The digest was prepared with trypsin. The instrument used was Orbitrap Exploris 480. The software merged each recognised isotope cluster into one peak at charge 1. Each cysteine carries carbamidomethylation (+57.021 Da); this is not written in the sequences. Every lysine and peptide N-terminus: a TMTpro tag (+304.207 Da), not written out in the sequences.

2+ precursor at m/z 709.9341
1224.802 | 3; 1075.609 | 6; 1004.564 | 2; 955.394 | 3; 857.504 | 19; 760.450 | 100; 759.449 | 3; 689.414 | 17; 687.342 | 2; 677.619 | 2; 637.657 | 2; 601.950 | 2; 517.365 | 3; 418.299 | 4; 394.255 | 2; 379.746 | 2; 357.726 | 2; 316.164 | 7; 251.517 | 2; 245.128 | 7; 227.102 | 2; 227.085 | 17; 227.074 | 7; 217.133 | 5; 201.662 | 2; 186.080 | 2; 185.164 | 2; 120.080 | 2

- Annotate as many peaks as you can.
  m/z 418.299: b1 +L
m/z 517.365: b2 +V
m/z 689.414: b4 +GD
m/z 760.450: b5 +A
m/z 857.504: b6 +P
m/z 1004.564: b7 +F
m/z 1075.609: b8 +A
m/z 217.133: internal PF-CO
m/z 245.128: internal PF
m/z 316.164: internal APF
m/z 120.080: imm. F

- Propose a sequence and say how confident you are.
  LVGDAPFAVIL (0.99)

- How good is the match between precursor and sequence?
  Using the theoretical m/z of 709.9325, one obtains an error of +2.2 ppm.